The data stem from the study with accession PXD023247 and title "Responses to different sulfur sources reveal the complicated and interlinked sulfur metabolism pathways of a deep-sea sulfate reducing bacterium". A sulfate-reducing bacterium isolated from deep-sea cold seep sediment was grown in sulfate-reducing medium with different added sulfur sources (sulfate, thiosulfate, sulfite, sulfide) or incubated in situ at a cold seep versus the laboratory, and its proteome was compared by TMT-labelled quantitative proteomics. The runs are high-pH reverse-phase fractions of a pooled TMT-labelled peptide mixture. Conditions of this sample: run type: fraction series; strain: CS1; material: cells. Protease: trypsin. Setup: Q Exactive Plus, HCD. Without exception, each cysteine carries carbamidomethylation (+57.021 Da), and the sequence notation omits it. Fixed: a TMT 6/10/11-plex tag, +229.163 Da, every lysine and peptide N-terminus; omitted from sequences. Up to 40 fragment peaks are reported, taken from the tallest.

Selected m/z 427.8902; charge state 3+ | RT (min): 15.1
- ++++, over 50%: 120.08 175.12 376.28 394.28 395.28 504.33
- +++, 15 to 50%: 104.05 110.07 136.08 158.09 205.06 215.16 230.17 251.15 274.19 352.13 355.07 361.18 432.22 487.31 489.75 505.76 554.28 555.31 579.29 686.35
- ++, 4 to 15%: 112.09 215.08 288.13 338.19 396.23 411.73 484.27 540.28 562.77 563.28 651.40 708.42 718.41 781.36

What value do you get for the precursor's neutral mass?
1280.649 Da, found by subtracting 1.00728 from the m/z and multiplying the difference by 3.

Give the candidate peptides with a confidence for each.
RDAMFAGER
Chance of being right: 0.99

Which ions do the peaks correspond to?
104.05 immonium M
112.09 immonium R-NH3
120.08 immonium F
158.09 y1-NH3
175.12 y1
230.17 cleaved tag
251.15 b2^2+
361.18 y3
432.22 y4
484.27 b2-NH3
489.75 b7^2+
554.28 b8^2+
555.31 b3-NH3
579.29 y5
686.35 b4-NH3
781.36 y7

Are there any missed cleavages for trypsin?
1 left uncut: after R1.

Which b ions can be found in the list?
b2, b7 and b8.

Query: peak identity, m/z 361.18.
At m/z 361.18: y3, corresponding to the last 3 residues (GER), charge 1+.

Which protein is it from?
Glucose-6-phosphate isomerase (pgi, A0ABX6NKC6), residues 76 to 84.